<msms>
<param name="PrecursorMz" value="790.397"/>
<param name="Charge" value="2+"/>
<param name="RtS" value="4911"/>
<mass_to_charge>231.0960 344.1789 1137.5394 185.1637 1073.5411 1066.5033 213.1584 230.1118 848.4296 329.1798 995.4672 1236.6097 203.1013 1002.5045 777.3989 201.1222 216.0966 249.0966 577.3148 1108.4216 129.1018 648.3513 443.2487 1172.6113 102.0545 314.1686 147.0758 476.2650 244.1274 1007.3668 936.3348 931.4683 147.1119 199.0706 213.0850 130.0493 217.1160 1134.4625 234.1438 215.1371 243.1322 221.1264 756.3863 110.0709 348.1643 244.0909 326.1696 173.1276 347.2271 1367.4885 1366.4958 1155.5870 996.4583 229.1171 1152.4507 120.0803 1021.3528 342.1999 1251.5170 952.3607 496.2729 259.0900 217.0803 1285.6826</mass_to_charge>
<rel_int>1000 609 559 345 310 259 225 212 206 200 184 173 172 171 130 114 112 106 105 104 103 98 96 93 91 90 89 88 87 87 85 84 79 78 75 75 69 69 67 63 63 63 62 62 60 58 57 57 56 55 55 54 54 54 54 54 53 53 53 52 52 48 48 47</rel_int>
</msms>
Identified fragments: 147.1119 -> y1; 234.1438 -> y2; 347.2271 -> y3; 476.2650 -> y4; 577.3148 -> y5; 648.3513 -> y6; 777.3989 -> y7; 848.4296 -> y8; 995.4672 -> y9; 1066.5033 -> y10; 1137.5394 -> y11; 1236.6097 -> y12; 231.0960 -> b2; 344.1789 -> b3; 443.2487 -> b4; 129.1018 -> y1-18; 217.1160 -> y2-17; 931.4683 -> y9-64; 1002.5045 -> y10-64; 1073.5411 -> y11-64; 1172.6113 -> y12-64; 213.0850 -> b2-18; 326.1696 -> b3-18; 496.2729 -> b5-18; 203.1013 -> a2; 173.1276 -> internal LS-28; 185.1637 -> internal LV-28; 201.1222 -> internal LS; 213.1584 -> internal LV; 215.1371 -> internal EL-28; 243.1322 -> internal EL; 342.1999 -> internal ELV; 102.0545 -> Imm-E
Peptide call: TELVAAM(+15.99)AEATELSK [99%]
Mods: oxidation on M7
Elemental formula: C66H114N16O26S
Calculated mass: 1578.7811 Da
Explained intensity: 71%
Bonds covered: 13 of 14
Taxon: Blautia producta
Observed mass: 1578.779 Da
Order taken from the database: T1-E2

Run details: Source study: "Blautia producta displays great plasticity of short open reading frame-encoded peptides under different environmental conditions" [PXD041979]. Sample source (organism): Blautia producta ATCC 27340 = DSM 2950. These conditions combined YCFA or BHI medium, different pH values and supplements (yeast extract, short-chain fatty acids or LPS). Full proteomes and low-molecular-weight fractions (after acidic or basic depletion of large proteins) were analysed by bottom-up proteomics, and two conditions were also analysed by top-down proteomics. Proteins were digested with trypsin. The fragments were produced by HCD.